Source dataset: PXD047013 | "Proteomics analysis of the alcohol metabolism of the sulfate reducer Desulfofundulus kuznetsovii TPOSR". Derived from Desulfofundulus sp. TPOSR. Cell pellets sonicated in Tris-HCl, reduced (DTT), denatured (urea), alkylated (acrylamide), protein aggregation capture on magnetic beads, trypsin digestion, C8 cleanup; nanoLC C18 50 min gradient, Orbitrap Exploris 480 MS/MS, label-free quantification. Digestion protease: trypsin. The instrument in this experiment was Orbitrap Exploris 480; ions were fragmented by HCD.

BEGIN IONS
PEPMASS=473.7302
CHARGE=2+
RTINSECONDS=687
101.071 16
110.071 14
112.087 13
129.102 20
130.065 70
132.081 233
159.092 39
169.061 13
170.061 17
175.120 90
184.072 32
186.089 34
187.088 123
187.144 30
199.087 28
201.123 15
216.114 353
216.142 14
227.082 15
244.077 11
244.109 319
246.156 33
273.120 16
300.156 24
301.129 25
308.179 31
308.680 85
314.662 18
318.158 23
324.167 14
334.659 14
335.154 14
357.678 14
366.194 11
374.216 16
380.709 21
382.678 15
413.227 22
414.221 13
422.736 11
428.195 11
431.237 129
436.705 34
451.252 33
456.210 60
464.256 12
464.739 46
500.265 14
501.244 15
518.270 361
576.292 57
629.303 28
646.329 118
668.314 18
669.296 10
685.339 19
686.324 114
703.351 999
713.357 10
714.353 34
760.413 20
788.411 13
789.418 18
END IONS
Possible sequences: {"GWGQSGQAR": "firm"}
Modified residues: none | Error: +4.4 ppm | Intensity explained: 69% | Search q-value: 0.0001 | Measured neutral mass: 945.446 Da
Assignments: 101.071 is imm Q; 112.087 is imm R-NH3; 159.092 is imm W; 175.120 is y1; 186.089 is int(GQ); 216.114 is a2; 244.109 is b2; 246.156 is y2; 273.120 is int(GQS); 301.129 is b3; 314.662 is y6-H2O 2+; 374.216 is y3; 413.227 is y4-H2O; 431.237 is y4; 436.705 is y8-NH3 2+; 501.244 is y5-NH3; 518.270 is y5; 629.303 is y6-NH3; 646.329 is y6; 685.339 is y7-H2O; 686.324 is y7-NH3; 703.351 is y7